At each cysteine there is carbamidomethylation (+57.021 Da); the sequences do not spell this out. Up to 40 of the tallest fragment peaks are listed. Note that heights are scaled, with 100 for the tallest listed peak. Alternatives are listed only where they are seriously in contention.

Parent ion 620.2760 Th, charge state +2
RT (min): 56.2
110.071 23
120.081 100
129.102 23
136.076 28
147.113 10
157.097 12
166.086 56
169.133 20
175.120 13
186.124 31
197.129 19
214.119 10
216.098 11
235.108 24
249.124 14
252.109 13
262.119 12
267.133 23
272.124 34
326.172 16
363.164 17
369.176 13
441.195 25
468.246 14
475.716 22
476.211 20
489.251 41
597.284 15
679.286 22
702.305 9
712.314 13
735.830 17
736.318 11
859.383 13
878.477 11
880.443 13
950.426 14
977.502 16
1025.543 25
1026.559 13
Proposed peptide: VGDPVEDFNTF - 90%
Modifications: none | Elemental formula: C56H78N12O20 | Calculated monoisotopic mass: 1238.5455 Da | Measured neutral mass: 1238.537 Da | Peptide ends: one end was not made by the enzyme
Peak identities:
m/z 120.081: immonium F
m/z 129.102: a2
m/z 157.097: b2
m/z 166.086: y1
m/z 169.133: internal PV-CO
m/z 197.129: internal PV
m/z 216.098: internal NT
m/z 249.124: y2-H2O
m/z 262.119: internal FN
m/z 267.133: y2
m/z 272.124: b3
m/z 326.172: internal PVE
m/z 363.164: y3-H2O
m/z 369.176: b4
m/z 441.195: internal DPVE
m/z 468.246: b5
m/z 597.284: b6
m/z 702.305: internal PVEDFN
m/z 712.314: b7
m/z 859.383: b8
m/z 950.426: y8-H2O

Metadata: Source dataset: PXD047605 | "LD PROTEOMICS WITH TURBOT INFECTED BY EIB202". organism=Scophthalmus maximus. Liver homogenised in sucrose buffer, lipid droplets purified by ultracentrifugation and washing, proteins extracted; 4D label-free LC-MS/MS on Q Exactive HF. Experimental condition: material: liver lipid droplets; time: 48 hours post-injection; treatment: PBS injection (control). Proteins were digested with trypsin. Mass spectrometer Q Exactive HF, fragmentation HCD.